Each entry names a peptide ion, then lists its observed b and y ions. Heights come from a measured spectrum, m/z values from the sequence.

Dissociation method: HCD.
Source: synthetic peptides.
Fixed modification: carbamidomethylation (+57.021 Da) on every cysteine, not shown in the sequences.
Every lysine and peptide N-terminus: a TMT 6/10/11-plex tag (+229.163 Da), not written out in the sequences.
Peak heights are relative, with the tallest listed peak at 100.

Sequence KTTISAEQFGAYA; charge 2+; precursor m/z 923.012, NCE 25
253.12	5	y2
528.25	3	y5
587.43	1	b1
595.36	5	b7++
656.30	2	y6
659.39	22	b8++
732.93	28	b9++
761.44	40	b10++
796.96	100	b11++
878.49	47	b12++
902.61	3	b4
989.64	1	b5
1060.68	2	b6
1189.72	4	b7
1317.78	5	b8
1464.85	1	b9
1592.90	1	b11

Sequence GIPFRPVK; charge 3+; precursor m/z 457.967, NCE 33
286.70	23	y3++
287.19	13	b1
364.75	3	y4++
376.28	44	y1
400.28	93	b2
400.75	80	b5++
438.29	15	y5++
449.28	2	b6++
475.34	16	y2
486.81	23	y6++
497.33	2	b3
498.81	8	b7++
543.36	4	y7++
572.40	100	y3
644.40	15	b4
972.62	1	y6

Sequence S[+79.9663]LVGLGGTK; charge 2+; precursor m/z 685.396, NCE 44
376.28	100	y1
397.17	65	b1
477.32	32	y2
510.25	3	b2
534.34	43	y3
591.37	97	y4
609.32	7	b3
666.34	5	b4
704.45	23	y5
761.47	80	y6
860.54	25	y7
973.62	9	y8

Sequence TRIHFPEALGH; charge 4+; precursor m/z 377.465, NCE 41
156.08	100	y1
213.10	64	y2
244.16	44	b2++
300.71	7	b3++
312.16	1	y6++
326.18	11	y3
331.22	8	b1
369.23	57	b4++
397.22	7	y4
442.77	8	b5++
487.32	9	b2
491.30	2	b6++
526.26	3	y5
555.82	3	b7++
600.40	18	b3
737.46	10	b4
884.53	1	b5

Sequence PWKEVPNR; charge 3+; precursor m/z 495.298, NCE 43
175.12	100	y1
289.16	5	y2
327.22	2	b1
386.21	54	y3
435.78	35	b3++
485.28	50	y4
500.31	95	b4++
513.30	9	b2
549.84	20	b5++
579.34	7	y7++
614.33	13	y5
971.58	3	y6
1157.66	4	y7

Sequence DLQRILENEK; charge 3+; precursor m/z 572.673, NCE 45
253.16	2	y2++
345.20	100	b1
371.72	39	b4++
376.28	68	y1
428.27	7	b5++
458.28	65	b2
484.81	5	b6++
505.32	22	y2
549.33	11	b7++
565.84	2	y7++
586.34	34	b3
606.35	7	b8++
619.36	35	y3
629.87	1	y8++
670.87	4	b9++
686.41	15	y9++
742.44	4	b4
748.40	24	y4
855.52	1	b5
861.49	18	y5
974.57	6	y6
1097.65	2	b7

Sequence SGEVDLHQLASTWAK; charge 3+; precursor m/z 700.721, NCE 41
317.20	3	b1
374.22	2	b2
376.28	27	y1
447.31	24	y2
484.26	14	b7++
503.27	14	b3
548.29	16	b8++
602.33	7	b4
604.83	2	b9++
633.39	12	y3
717.36	100	b5
734.44	7	y4
821.47	10	y5
830.45	45	b6
892.51	11	y6
967.50	4	b7
1005.59	6	y7
1133.65	2	y8